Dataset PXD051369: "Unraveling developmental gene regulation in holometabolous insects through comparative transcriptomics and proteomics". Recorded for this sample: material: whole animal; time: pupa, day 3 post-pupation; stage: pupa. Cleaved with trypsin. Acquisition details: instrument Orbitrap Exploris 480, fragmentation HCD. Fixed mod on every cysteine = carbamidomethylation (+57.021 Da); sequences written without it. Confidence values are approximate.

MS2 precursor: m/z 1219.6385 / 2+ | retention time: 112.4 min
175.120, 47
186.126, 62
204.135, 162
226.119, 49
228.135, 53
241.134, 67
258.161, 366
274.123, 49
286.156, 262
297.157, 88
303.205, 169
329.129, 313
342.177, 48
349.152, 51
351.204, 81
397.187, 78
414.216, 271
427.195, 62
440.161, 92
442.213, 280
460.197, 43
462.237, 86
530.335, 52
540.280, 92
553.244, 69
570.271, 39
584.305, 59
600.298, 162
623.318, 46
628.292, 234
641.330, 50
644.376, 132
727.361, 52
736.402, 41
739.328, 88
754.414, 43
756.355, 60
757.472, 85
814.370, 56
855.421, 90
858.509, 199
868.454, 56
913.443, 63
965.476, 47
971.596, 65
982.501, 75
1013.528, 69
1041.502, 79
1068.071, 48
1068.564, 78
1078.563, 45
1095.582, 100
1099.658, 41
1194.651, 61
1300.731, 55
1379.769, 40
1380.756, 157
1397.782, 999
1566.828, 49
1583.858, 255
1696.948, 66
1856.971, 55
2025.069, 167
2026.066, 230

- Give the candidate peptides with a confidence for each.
  1. WVQPACLWPSNQITLNNIVGK (99%)

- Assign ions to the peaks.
  186.126 y2-18
204.135 y2
226.119 internal-QP
228.135 internal-VQ
258.161 a2
274.123 internal-CL
286.156 b2
297.157 internal-QPA
303.205 y3
329.129 internal-PAC
342.177 internal-LNN
397.187 b3-17
414.216 b3
427.195 internal-PSNQ
442.213 internal-PACL
530.335 y5
540.280 internal-PSNQI
628.292 internal-PACLW
641.330 internal-PSNQIT
644.376 y6
855.421 b7
858.509 y8
971.596 y9
1041.502 b8
1068.071 y19-18^2
1068.564 y19-17^2
1099.658 y10
1300.731 y12
1379.769 y13-18
1380.756 y13-17
1397.782 y13
1566.828 y14-17
1583.858 y14
1696.948 y15
1856.971 y16
2025.069 y18
2026.066 y18 iso1